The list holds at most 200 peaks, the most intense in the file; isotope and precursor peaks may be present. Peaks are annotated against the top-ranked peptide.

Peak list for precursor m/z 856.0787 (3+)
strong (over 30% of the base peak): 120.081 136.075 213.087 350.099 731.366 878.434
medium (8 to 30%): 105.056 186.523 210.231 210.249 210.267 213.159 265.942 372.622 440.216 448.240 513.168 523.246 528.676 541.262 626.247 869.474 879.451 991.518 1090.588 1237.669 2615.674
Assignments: 448.240 y4+, 731.366 y6+ +PW, 878.434 y7+ +F, 991.518 y8+ +I, 1090.588 y9+ +V, 1237.669 y10+ +F, 350.099 b3+ +SDM(ox), 513.168 b4+ +Y, 626.247 b5+ +L, 213.087 int(PD), 213.159 int(VI), 440.216 int(YLY), 541.262 int(PDLNT), 120.081 imm F, 136.075 imm Y
First choice: SDM(ox)YLYPDLNTFVIFPWTAEK (0.90)
Elemental formula: C122H172N24O35S
Error: +0.2 ppm
Share of listed intensity explained: 74%
Backbone bonds with an ion: 9 of 20
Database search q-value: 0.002
Protein match: Glutamine synthetase (glnA, P12425)
Protein positions: 66-86
Neutral mass: 2565.214 Da
Specificity: one end was not made by the enzyme
Stretches of unproven order: S1-M3, Y6-T11, P16-W17, T18-K21

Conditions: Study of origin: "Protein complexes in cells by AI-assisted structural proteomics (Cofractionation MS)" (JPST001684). Derived from Bacillus subtilis subsp. subtilis str. 168. Conditions of this sample: strain: 168. Peptides were generated by digestion with trypsin. These spectra were measured on Q Exactive.